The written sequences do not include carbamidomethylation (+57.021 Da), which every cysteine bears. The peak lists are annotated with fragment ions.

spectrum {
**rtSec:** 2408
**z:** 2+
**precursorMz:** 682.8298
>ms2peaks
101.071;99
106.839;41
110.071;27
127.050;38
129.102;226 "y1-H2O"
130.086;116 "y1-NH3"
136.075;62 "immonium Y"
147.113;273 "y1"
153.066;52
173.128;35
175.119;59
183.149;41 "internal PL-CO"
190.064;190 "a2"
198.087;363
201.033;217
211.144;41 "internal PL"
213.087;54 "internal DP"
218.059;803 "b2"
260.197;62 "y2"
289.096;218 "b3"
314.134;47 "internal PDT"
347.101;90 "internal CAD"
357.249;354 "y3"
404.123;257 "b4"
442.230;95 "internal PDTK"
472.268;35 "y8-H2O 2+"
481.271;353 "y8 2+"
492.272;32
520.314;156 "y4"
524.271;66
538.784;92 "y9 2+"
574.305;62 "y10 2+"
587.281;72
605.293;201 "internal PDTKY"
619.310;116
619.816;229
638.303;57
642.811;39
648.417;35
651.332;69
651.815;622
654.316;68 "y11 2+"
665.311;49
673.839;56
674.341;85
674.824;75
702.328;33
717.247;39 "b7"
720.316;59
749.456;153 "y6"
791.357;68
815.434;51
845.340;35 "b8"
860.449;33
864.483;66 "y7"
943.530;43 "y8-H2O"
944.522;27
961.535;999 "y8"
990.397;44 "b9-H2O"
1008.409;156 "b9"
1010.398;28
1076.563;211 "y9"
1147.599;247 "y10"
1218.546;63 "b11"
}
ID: GCADPDTKYPLK
Chance of being right: 99%
Alternative assignments: none in contention
Error: +0.6 ppm | Matched intensity: 68% | Bond coverage: 11 of 11 | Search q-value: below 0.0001 | Precursor neutral mass: 1363.645 Da | Order taken from the database: none

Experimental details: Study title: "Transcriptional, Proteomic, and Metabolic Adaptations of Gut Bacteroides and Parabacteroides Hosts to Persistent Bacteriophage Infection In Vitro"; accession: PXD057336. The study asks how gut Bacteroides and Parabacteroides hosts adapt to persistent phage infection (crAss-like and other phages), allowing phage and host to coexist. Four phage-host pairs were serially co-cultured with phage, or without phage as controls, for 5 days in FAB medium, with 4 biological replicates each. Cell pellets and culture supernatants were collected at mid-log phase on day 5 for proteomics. The proteins had been digested by trypsin. Mass spectrometer Orbitrap Exploris 480, fragmentation HCD.